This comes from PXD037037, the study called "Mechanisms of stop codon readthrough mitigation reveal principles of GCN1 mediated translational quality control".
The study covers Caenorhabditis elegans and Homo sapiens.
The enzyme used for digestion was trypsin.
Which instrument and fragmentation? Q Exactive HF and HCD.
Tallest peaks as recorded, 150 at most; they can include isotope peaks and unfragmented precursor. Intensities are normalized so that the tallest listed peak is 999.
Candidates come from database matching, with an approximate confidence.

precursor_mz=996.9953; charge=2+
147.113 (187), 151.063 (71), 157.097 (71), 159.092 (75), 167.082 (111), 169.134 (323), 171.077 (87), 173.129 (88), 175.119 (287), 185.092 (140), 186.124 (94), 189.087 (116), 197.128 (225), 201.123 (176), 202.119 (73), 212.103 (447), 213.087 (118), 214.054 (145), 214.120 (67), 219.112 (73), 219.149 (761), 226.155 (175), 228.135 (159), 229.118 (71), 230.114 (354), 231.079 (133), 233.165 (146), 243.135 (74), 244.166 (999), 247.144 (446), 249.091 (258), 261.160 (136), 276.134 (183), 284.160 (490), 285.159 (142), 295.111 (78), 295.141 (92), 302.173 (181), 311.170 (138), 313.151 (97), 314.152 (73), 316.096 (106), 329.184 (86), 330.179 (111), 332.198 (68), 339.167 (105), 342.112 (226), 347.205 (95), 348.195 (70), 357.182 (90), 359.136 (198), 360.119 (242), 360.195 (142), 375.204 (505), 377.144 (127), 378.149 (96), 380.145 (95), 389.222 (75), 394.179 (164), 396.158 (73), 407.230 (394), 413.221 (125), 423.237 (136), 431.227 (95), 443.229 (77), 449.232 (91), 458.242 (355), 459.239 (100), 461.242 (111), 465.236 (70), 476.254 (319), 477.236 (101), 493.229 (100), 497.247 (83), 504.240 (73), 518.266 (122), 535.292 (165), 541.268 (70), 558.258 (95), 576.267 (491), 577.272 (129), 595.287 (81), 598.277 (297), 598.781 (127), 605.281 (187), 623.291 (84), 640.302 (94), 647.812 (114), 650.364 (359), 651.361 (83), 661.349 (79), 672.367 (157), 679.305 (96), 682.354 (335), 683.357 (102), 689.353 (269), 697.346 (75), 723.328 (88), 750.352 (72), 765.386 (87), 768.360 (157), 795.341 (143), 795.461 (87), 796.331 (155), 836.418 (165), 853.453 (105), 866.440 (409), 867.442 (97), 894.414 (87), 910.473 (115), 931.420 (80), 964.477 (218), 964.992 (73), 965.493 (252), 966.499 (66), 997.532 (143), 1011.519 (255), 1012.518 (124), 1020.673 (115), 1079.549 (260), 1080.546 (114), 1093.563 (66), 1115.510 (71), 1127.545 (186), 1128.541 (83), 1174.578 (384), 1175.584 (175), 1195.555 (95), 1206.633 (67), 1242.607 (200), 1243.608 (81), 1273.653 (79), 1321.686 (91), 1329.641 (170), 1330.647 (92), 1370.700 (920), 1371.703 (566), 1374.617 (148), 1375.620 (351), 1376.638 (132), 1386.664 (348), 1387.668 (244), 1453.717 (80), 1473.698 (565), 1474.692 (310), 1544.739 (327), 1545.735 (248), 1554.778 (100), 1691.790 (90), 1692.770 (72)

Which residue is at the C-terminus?
Lysine (K)

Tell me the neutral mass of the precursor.
1991.976 Da, the result of (m/z minus 1.00728) times 2.

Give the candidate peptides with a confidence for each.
{"FVQTM[Oxidation]PVYTDIFQYPK": "99%"}

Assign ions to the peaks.
147.113 [y1], 244.166 [y2], 407.230 [y3], 535.292 [y4], 682.354 [y5], 910.473 [y7], 1011.519 [y8], 1174.578 [y9], 1273.653 [y10], 1370.700 [y11], 247.144 [b2], 375.204 [b3], 476.254 [b4], 623.291 [b5], 226.155 [y2-18], 389.222 [y3-18], 518.266 [y4-17], 1554.778 [y13-64], 458.242 [b4-18], 605.281 [b5-18], 219.149 [a2], 347.205 [a3], 964.992 [p-64(2+)], 311.170 [VQT-18 internal], 329.184 [VQT internal], 360.195 [PVY internal], 380.145 [YTD internal], 461.242 [PVYT internal], 477.236 [TDIF internal], 493.229 [YTDI internal], 576.267 [PVYTD internal], 689.353 [PVYTDI internal], 577.272 [PVYTD internal+i], 683.357 [y5+i], 1012.518 [y8+i], 1175.584 [y9+i], 1371.703 [y11+i]